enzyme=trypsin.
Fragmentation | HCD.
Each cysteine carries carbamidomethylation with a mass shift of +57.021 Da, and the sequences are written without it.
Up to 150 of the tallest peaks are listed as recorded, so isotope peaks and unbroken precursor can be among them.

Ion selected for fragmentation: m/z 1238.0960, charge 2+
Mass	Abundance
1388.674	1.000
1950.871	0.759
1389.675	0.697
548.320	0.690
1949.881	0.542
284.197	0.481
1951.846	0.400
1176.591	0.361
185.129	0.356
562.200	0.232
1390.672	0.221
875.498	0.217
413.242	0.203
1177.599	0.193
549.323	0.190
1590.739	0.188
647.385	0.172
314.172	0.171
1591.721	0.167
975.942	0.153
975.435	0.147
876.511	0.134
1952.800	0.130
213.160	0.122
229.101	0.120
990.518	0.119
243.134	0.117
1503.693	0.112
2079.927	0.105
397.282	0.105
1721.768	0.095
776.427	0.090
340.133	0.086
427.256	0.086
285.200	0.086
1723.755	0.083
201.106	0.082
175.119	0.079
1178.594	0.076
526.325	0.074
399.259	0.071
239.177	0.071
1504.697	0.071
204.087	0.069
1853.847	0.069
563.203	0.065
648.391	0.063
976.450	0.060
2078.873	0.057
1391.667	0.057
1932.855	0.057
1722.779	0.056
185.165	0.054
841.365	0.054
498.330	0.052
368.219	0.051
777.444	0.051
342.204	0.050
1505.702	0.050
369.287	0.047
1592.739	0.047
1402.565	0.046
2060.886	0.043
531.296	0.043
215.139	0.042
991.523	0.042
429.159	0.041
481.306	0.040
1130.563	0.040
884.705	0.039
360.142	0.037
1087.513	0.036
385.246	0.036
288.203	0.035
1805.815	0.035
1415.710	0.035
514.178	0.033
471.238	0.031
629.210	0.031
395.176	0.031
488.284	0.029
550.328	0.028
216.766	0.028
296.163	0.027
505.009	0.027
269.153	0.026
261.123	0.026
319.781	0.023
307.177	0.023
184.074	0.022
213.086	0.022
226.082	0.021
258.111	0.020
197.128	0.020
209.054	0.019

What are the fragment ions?
175.12 (y1), 288.20 (y2), 548.32 (y4), 647.39 (y5), 776.43 (y6), 875.50 (y7), 990.52 (y8), 1176.59 (y10), 1388.67 (y12), 1503.69 (y13), 1590.74 (y14), 1721.77 (y15), 1949.88 (y17), 975.44 (y17^2), 185.13 (b2), 284.20 (b3), 397.28 (b4), 526.33 (b5), 1087.51 (b10), 531.30 (y4-NH3), 1932.86 (y17-NH3), 2060.89 (y18-H2O), 369.29 (a4), 498.33 (a5), 185.17 (int(LV-CO)), 197.13 (int(VP)), 201.11 (int(PM-CO)), 213.09 (int(DP)), 213.16 (int(LV)), 215.14 (int(LE-CO)), 229.10 (int(PM)), 243.13 (int(LE)), 261.12 (int(PY)), 342.20 (int(VLE)), 360.14 (int(PMM)), 514.18 (int(PDGED)), 562.20 (int(PMMSD)), 285.20 (b3 isotope), 549.32 (y4 isotope), 550.33 (y4 2nd isotope), 563.20 (int(PMMSD) isotope), 648.39 (y5 isotope), 975.94 (y17^2 isotope), 976.45 (y17^2 2nd isotope), 991.52 (y8 isotope), 1177.60 (y10 isotope), 1178.59 (y10 2nd isotope), 1389.68 (y12 isotope), 1390.67 (y12 2nd isotope), 1391.67 (y12 3rd isotope), 1504.70 (y13 isotope), 1505.70 (y13 2nd isotope), 1722.78 (y15 isotope), 1950.87 (y17 isotope)

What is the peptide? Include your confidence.
- ALVLEPMMSDPDGEDVEVPYIR, firm

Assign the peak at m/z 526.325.
The ion b5 accounts for m/z 526.325: the first 5 residues (ALVLE), charge 1+.

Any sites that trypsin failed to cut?
None present.

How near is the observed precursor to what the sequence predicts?
The theoretical value, m/z 1238.0927, yields a relative error of +2.6 ppm.